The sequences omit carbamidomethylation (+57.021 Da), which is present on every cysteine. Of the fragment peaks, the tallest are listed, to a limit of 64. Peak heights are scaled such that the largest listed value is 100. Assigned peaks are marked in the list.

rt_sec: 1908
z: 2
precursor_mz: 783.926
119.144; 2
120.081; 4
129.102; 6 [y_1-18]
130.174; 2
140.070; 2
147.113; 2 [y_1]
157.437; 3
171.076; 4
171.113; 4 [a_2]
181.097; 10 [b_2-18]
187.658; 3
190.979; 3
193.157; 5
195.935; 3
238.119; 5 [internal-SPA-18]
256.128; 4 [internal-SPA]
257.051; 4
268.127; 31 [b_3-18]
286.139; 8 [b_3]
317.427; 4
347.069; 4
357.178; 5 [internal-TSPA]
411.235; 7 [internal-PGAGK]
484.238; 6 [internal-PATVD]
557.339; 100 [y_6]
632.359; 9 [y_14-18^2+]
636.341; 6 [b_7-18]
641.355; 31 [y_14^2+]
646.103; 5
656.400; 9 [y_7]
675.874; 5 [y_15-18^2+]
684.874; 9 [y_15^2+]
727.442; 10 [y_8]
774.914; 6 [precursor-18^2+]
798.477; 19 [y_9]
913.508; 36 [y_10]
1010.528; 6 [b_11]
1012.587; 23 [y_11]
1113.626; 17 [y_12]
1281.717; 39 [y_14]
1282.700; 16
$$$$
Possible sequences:
1) PTSPATVDAAVPGAGKK 99%
Mods: none | Chemical formula: C68H115N19O23 | Calculated mass: 1565.8413 Da | Protein match: Phostensin (PPP1R18, Q6NYC8) | Position in protein: 488-504 | Residues the ladder does not order: P1-T2, P4-A5, P12-K16

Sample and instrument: Species: Homo sapiens. Fragment ions were generated by HCD.